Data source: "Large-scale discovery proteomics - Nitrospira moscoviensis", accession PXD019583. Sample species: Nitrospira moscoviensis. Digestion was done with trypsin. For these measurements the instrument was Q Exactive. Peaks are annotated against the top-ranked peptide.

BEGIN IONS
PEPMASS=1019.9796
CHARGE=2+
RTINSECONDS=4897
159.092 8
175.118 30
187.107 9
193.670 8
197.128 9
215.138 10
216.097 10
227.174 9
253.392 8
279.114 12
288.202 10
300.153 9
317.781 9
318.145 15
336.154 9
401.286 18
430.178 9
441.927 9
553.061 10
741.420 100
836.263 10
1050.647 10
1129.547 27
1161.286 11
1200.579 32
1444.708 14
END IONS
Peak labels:
| m/z | ion |
|---|---|
| 175.118 | y1 |
| 216.097 | int. TN |
| 227.174 | int. II |
| 279.114 | int. FM |
| 288.202 | y2 |
| 401.286 | y3 |
| 430.178 | b4-18 |
| 741.420 | y6 |
| 1129.547 | y10 |
| 1200.579 | y11 |
| 1444.708 | y13 |
Sequences that fit:
1. MTNTFMLAGESDPQDIIR	fairly confident, 90%
Chemical formula: C86H139N23O30S2
Theoretical neutral mass: 2037.9500 Da
Precursor mass error: -2.6 ppm
Share of listed intensity explained: 65%
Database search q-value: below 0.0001
Protein: Putative peptidase (tldD, A0A0K2GAC9)
Position in protein: 375-392
Protein's organism: Nitrospira moscoviensis
Order not fixed by the main ion series: M1-F5, M6-L7, G9-D12, P13-D15